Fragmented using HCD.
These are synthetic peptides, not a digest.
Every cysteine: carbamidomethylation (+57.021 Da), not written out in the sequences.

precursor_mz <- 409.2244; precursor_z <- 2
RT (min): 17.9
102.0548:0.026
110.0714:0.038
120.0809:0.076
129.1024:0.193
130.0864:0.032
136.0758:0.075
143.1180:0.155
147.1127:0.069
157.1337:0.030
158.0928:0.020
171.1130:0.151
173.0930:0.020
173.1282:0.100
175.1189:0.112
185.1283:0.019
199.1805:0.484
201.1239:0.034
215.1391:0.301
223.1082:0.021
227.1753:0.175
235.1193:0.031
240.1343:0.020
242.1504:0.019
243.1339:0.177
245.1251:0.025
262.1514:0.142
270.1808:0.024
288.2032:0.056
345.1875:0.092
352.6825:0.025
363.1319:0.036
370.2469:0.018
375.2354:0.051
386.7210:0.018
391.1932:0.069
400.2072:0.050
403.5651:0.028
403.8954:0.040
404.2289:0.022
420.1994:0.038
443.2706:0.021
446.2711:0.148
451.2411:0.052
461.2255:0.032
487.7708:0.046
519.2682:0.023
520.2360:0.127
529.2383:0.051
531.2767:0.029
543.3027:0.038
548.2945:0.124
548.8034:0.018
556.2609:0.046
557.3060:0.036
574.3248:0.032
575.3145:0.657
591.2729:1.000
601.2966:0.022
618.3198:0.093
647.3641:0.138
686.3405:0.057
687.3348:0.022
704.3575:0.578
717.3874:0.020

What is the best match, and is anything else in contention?
1. LLAEESR: 99%

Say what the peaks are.
175.1189 y1, 262.1514 y2, 391.1932 y3, 520.2360 y4, 591.2729 y5, 704.3575 y6, 352.6825 y6(2+), 227.1753 b2, 158.0928 y1-17, 245.1251 y2-17, 686.3405 y6-18, 687.3348 y6-17, 199.1805 a2, 157.1337 LA-28 internal, 185.1283 LA internal, 102.0548 Imm-E

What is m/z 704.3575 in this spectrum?
What appears at m/z 704.3575 is y6, namely the last 6 residues (LAEESR), charge 1+.

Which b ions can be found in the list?
b2.

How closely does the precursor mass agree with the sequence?
Theoretical m/z 409.2243; mass error +0.1 ppm.

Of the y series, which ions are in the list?
y1, y2, y3, y4, y5 and y6.